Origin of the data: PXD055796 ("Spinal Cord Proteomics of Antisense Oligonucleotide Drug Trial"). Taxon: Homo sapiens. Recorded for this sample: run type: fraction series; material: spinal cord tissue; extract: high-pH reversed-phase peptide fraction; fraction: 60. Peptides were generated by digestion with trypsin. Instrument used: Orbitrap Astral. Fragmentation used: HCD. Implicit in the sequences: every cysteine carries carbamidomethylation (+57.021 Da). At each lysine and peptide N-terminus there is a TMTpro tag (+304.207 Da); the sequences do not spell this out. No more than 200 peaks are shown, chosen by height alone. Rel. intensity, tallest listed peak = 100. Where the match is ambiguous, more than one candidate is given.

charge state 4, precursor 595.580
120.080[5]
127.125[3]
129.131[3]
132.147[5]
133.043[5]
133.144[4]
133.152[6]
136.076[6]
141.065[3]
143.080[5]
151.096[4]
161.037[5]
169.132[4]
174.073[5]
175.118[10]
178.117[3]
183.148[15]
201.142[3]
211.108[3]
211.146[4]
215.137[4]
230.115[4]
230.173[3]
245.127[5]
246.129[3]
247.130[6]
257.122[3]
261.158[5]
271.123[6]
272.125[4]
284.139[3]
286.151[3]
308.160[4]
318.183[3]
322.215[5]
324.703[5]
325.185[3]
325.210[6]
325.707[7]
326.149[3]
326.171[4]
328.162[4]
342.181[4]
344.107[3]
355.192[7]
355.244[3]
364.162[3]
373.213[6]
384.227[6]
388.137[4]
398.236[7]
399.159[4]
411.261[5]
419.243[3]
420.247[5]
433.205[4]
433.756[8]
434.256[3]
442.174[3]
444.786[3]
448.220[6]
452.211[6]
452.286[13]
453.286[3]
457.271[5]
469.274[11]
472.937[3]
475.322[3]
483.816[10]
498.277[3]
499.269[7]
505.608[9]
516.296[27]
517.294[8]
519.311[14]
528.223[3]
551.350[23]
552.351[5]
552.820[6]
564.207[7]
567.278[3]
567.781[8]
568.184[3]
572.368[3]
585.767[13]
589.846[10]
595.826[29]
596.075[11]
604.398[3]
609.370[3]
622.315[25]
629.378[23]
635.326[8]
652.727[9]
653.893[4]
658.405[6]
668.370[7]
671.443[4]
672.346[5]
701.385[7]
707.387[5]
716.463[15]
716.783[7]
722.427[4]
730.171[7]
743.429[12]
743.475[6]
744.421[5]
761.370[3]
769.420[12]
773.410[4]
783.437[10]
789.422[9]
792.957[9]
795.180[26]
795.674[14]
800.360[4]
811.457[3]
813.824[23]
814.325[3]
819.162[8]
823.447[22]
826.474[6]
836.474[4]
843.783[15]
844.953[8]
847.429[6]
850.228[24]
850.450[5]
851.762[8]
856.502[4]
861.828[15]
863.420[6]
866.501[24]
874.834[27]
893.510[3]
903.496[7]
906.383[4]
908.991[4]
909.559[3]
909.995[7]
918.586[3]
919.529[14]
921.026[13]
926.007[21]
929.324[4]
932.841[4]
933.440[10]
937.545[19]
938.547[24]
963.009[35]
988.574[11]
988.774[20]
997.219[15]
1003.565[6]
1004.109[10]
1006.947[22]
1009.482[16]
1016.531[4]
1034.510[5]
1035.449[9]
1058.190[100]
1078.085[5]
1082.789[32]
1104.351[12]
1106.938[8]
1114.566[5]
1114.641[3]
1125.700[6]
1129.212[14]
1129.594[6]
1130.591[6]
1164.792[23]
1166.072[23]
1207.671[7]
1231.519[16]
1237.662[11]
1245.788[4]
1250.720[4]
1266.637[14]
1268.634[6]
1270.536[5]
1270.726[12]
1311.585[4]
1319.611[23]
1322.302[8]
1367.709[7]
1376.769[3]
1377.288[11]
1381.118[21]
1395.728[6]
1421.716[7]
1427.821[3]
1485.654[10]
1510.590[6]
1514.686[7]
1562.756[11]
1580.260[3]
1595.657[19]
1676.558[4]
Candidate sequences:
* FVPFAAVAAANCINIPLMR	90%
Modified residues: only the fixed ones; Theoretical neutral mass: 2378.2928 Da; Cleavages seen: 13 of 18; Observed mass: 2378.291 Da
Peak assignments: 175.118 = y1 | 419.243 = y3 | 516.296 = y4 | 629.378 = y5 | 743.429 = y6 | 856.502 = y7 | 1016.531 = y8 | 1130.591 = y9 | 672.346 = y12(2+) | 452.286 = b1 | 551.350 = b2 | 866.501 = b5 | 937.545 = b6 | 499.269 = y4-17 | 420.247 = y7-17(2+) | 919.529 = b6-18 | 120.080 = F immonium | 133.043 = C(cam) immonium | 127.125 = tag reporter | 129.131 = tag reporter | 132.147 = tag reporter | 133.144 = tag reporter | 133.152 = tag reporter | 453.286 = b1 iso1 | 517.294 = y4 iso1 | 552.351 = b2 iso1